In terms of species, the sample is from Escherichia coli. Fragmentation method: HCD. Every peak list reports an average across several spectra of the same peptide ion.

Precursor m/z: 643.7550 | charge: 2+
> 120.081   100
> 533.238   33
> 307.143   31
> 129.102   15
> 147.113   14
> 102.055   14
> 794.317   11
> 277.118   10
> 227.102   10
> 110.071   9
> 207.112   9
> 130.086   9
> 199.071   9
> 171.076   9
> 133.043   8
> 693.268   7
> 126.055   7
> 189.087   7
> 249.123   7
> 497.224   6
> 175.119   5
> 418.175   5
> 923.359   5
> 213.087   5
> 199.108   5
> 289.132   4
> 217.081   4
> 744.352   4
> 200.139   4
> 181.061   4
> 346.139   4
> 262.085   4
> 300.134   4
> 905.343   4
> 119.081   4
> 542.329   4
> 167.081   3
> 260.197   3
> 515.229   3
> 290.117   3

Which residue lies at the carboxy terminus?
Lysine (K)

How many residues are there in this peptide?
Peptide length = 10 residues.

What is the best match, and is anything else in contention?
ESFETC[+57.0215]PEC[+57.0215]K, 0.99

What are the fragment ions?
147.113: y1, 307.143: y2, 533.238: y4, 693.268: y5, 794.317: y6, 923.359: y7, 217.081: b2, 129.102: y1-H2O, 130.086: y1-NH3, 289.132: y2-H2O, 290.117: y2-NH3, 418.175: y3-H2O, 515.229: y4-H2O, 905.343: y7-H2O, 199.071: b2-H2O, 346.139: b3-H2O, 102.055: a1, 189.087: a2, 199.108: internal PE-CO, 227.102: internal PE, 249.123: internal FE-CO, 262.085: internal TC[+57.0215], 277.118: internal FE, 120.081: imm. F, 133.043: imm. C(cam)

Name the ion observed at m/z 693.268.
The signal at m/z 693.268 corresponds to y5, namely the last 5 residues (CPECK), charge 1+.

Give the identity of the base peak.
m/z 120.081 is imm. F: the immonium ion of phenylalanine.

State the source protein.
Formate hydrogenlyase subunit 6 (hycF, P16432), residues 150 to 159.